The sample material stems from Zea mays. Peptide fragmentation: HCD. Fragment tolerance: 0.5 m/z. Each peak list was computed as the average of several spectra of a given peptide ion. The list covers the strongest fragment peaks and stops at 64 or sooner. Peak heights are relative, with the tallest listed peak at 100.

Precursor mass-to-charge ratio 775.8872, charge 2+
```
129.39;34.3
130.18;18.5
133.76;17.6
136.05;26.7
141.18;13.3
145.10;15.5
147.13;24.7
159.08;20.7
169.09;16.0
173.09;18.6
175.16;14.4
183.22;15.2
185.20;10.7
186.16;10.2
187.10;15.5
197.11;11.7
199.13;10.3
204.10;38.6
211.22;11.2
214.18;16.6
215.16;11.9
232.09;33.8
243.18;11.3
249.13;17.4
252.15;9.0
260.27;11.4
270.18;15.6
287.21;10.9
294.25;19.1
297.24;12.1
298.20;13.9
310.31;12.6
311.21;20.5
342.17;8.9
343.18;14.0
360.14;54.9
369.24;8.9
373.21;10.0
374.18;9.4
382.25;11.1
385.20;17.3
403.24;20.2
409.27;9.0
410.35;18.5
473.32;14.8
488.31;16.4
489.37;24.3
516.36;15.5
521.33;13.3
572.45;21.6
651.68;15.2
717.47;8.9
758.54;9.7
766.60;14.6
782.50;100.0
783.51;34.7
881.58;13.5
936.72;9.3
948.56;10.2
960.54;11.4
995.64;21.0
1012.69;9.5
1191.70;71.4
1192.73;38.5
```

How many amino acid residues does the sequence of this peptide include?
13 residues long.

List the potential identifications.
* C(cam)AQPVNVPIYDFK (prob. 0.99)

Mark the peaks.
782.50 y6
1191.70 y10
360.14 b3
204.10 a2
1192.73 y10 iso1
783.51 y6 iso1
232.09 b2
136.05 imm. Y
147.13 y1
572.45 y4
995.64 y8
294.25 y2
214.18 b2-H2O
343.18 b3-NH3
881.58 y7
409.27 y3
342.17 b3-H2O

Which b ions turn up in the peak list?
b2 and b3.

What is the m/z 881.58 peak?
The ion y7 gives the peak at m/z 881.58; it corresponds to the last 7 residues (VPIYDFK), charge 1+.